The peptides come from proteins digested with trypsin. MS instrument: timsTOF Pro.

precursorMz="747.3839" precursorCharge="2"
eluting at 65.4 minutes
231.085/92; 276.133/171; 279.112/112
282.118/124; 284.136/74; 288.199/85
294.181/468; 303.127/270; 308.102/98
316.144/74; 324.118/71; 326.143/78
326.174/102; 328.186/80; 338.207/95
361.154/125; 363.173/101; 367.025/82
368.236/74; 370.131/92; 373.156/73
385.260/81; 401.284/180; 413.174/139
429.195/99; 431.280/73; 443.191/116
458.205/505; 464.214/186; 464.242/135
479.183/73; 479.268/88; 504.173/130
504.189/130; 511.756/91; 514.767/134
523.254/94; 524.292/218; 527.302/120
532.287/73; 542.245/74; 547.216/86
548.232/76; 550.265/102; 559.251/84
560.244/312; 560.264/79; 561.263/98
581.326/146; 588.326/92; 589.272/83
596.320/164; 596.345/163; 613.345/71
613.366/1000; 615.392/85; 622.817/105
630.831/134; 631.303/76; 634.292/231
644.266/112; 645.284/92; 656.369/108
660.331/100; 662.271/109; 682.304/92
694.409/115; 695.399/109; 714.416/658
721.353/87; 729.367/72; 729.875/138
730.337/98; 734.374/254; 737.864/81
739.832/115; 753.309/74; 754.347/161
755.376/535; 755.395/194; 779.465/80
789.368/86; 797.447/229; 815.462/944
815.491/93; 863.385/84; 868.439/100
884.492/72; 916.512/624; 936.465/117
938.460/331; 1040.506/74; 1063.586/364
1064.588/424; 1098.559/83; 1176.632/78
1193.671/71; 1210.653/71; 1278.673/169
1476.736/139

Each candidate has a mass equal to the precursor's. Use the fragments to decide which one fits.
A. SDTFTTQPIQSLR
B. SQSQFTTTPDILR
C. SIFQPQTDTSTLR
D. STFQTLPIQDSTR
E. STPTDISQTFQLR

It's B: SQSQFTTTPDILR.

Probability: 99%
Ion assignments:
ion	m/z
y2	288.199
b3	303.127
y3	401.284
b4-H2O	413.174
internal-SQFT	464.214
y9 2+	532.287
b5-H2O	560.244
y10 2+	596.320
y5-NH3	596.345
y5	613.366
y11-H2O 2+	630.831
b6-NH3	662.271
y6	714.416
y7-H2O	797.447
y7	815.462
b8-H2O	863.385
y8	916.512
y9	1063.586
y9 iso1	1064.588
y11	1278.673